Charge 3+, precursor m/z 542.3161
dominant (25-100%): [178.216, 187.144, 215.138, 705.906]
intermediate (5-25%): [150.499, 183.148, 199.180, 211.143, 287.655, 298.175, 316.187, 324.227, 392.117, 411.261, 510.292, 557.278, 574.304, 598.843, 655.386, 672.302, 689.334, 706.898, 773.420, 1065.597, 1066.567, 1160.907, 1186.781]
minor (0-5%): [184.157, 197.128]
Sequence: TLTLLPLLAN[Deamidated]NRER - very likely
Modifications: deamidation on N10
Calculated mass: 1623.9308 Da
Error: -2.7 ppm
Intensity explained: 78%
Backbone bonds with an ion: 5 of 13
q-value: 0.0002
Species: Homo sapiens
Stretches of unproven order: T1-L2, L5-A9, N11-R14
Explained peaks: int. LP-CO = 183.148 | a2+ = 187.144 | b2-H2O+ = 197.128 | int. LP = 211.143 | b2+ = 215.138 | y4++ = 287.655 | b3-H2O+ = 298.175 | b3+ = 316.187 | int. LLP = 324.227 | b4-H2O+ = 411.261 | int. PLLAN[Deamidated] = 510.292 | y4-NH3+ = 557.278 | y4+ = 574.304 | y10++ = 598.843 | y11++ = 655.386 | y5-NH3+ = 672.302 | y5+ = 689.334 | y12++ = 705.906 | y9-NH3+ = 1066.567

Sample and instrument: This sample is of Homo sapiens origin. Experimental condition: material: retinal pigment epithelium, organelle-enriched fraction; clinical group: early AMD (Minnesota Grading System stage 2). Digestion: trypsin. Run on Orbitrap Fusion Lumos.